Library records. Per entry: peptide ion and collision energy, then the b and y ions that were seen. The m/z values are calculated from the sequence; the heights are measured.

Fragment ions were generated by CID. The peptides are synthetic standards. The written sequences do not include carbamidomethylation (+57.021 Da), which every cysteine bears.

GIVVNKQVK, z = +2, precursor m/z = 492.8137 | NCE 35
    147.113 8 (y1+)
    171.113 13 (b2+)
    246.181 5 (y2+)
    251.671 2 (y4++)
    270.181 19 (b3+)
    306.197 2 (b6++)
    308.692 3 (y5++)
    358.227 20 (y6++)
    369.250 24 (b4+)
    370.227 8 (b7++)
    374.240 9 (y3+)
    407.761 100 (y7++)
    419.761 16 (b8++)
    464.303 23 (y8++)
    483.293 89 (b5+)
    502.335 11 (y4+)
    611.388 9 (b6+)
    616.378 57 (y5+)
    715.446 62 (y6+)
    739.446 9 (b7+)
    814.515 34 (y7+)
    838.515 22 (b8+)

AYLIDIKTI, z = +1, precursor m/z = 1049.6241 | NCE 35
    348.192 12 (b3+)
    361.245 8 (y3+)
    461.276 12 (b4+)
    474.329 11 (y4+)
    576.303 67 (b5+)
    589.356 11 (y5+)
    689.387 59 (b6+)
    702.440 6 (y6+)
    815.524 4 (y7+)
    817.482 12 (b7+)
    918.529 100 (b8+)

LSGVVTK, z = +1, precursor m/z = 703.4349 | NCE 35
    201.123 3 (b2+)
    248.160 49 (y2+)
    258.145 9 (b3+)
    347.229 100 (y3+)
    357.213 64 (b4+)
    446.297 10 (y4+)
    456.282 68 (b5+)
    503.319 52 (y5+)
    557.329 38 (b6+)
    590.351 25 (y6+)

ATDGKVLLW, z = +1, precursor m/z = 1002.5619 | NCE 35
    473.235 7 (b5+)
    572.304 16 (b6+)
    685.388 25 (b7+)
    715.450 5 (y6+)
    798.472 100 (b8+)
    830.477 1 (y7+)

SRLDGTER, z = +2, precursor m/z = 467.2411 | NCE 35
    175.119 58 (y1+)
    231.619 2 (y4++)
    244.140 22 (b2+)
    304.162 5 (y2+)
    315.664 2 (b6++)
    345.674 2 (y6++)
    357.224 12 (b3+)
    380.185 2 (b7++)
    405.209 4 (y3+)
    423.725 7 (y7++)
    462.231 100 (y4+)
    472.251 97 (b4+)
    529.273 6 (b5+)
    577.258 36 (y5+)
    630.321 16 (b6+)
    690.342 62 (y6+)
    759.363 80 (b7+)

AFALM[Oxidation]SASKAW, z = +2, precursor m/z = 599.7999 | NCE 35
    205.097 18 (y1+)
    219.113 2 (b2+)
    276.134 8 (y2+)
    290.150 3 (b3+)
    398.687 1 (y7++)
    403.234 3 (b4+)
    404.229 4 (y3+)
    455.229 2 (y8++)
    462.236 26 (b9++)
    491.261 10 (y4+)
    497.755 17 (b10++)
    550.269 9 (b5+)
    562.298 5 (y5+)
    564.281 5 (y10++)
    637.301 2 (b6+)
    649.330 6 (y6+)
    708.339 6 (b7+)
    795.371 6 (b8+)
    796.366 9 (y7+)
    909.450 4 (y8+)
    923.466 15 (b9+)
    980.487 4 (y9+)
    994.503 100 (b10+)

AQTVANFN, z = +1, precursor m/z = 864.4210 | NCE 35
    280.129 6 (y2+)
    301.151 2 (b3+)
    394.172 6 (y3+)
    400.219 6 (b4+)
    465.209 30 (y4+)
    471.256 11 (b5+)
    564.278 18 (y5+)
    585.299 20 (b6+)
    665.325 31 (y6+)
    732.367 100 (b7+)

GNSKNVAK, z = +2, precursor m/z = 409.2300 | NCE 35
    147.113 59 (y1+)
    172.072 30 (b2+)
    216.134 6 (y4++)
    218.150 39 (y2+)
    259.104 10 (b3+)
    280.182 3 (y5++)
    300.659 5 (b6++)
    317.218 16 (y3+)
    323.698 66 (y6++)
    336.177 5 (b7++)
    380.719 43 (y7++)
    387.199 12 (b4+)
    431.261 57 (y4+)
    501.242 13 (b5+)
    559.356 42 (y5+)
    600.310 32 (b6+)
    646.388 100 (y6+)
    671.347 86 (b7+)

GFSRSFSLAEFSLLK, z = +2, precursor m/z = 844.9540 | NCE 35
    260.197 9 (y2+)
    373.281 9 (y3+)
    441.727 2 (b8++)
    448.230 9 (b4+)
    460.313 17 (y4+)
    477.246 3 (b9++)
    504.292 2 (y9++)
    535.262 7 (b5+)
    541.767 7 (b10++)
    577.826 1 (y10++)
    607.381 43 (y5+)
    615.301 11 (b11++)
    621.342 1 (y11++)
    658.817 16 (b12++)
    682.331 14 (b6+)
    699.393 5 (y12++)
    715.359 7 (b13++)
    736.424 16 (y6+)
    742.909 5 (y13++)
    769.363 13 (b7+)
    771.901 7 (b14++)
    807.461 23 (y7+)
    816.443 9 (y14++)
    882.447 30 (b8+)
    920.545 9 (y8+)
    953.484 44 (b9+)
    1007.577 15 (y9+)
    1082.526 100 (b10+)
    1154.646 7 (y10+)
    1229.595 33 (b11+)
    1241.678 17 (y11+)
    1316.627 32 (b12+)
    1429.711 68 (b13+)
    1542.795 59 (b14+)

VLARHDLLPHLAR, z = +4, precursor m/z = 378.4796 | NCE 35
    213.160 6 (b2+)
    246.156 2 (y2+)
    248.653 1 (y4++)
    289.182 2 (b5++)
    297.180 14 (y5++)
    346.696 2 (b6++)
    353.722 10 (y6++)
    359.240 7 (y3+)
    410.264 9 (y7++)
    433.586 100 (y11+++)
    459.780 3 (b8++)
    467.777 2 (y8++)
    471.281 50 (y12+++)
    496.299 2 (y4+)
    508.306 1 (b9++)
    577.357 2 (b5+)
    593.352 10 (y5+)
    706.436 4 (y6+)
    819.520 1 (y7+)